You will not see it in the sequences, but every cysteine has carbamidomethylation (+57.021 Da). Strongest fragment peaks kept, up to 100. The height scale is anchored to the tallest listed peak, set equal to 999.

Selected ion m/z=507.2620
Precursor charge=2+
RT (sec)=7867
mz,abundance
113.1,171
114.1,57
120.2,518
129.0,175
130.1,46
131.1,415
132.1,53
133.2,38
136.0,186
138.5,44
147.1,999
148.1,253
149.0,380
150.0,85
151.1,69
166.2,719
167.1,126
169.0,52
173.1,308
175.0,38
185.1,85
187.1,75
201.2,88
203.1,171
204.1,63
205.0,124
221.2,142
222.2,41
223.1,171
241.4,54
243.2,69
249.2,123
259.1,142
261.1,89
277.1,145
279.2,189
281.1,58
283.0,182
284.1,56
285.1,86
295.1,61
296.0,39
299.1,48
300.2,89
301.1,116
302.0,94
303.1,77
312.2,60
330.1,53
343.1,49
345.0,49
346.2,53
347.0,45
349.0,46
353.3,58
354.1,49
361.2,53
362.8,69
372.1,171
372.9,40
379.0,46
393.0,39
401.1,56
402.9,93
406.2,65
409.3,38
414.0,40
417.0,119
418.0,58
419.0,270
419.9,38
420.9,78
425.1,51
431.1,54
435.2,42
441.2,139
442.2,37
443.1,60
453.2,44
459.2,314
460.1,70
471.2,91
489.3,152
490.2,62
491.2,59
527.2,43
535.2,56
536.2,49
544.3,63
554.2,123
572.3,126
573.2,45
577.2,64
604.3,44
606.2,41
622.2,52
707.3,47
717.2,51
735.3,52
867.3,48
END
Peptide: M[Oxidation]MFKEALK
Probability: 80%
Not ruled out: n/a
Observed mass: 1012.509 Da
Peaks accounted for:
m/z 147.1: y1
m/z 120.2: immonium F
m/z 279.2: b2
m/z 129.0: y1-18
m/z 554.2: b4
m/z 261.1: b2-18
m/z 243.2: y2-17
m/z 867.3: b7

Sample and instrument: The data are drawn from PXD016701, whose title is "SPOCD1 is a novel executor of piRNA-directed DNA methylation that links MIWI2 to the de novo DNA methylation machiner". Organism of origin: Mus musculus. Sample conditions: material: foetal testis; time: embryonic day 16.5; genotype: wild type; treatment: benzonase; extract: anti-HA immunoprecipitation. The protease here was trypsin. MS instrument: Orbitrap Fusion Lumos | fragmentation: HCD. Expect fragment mass errors of up to 0.5 m/z.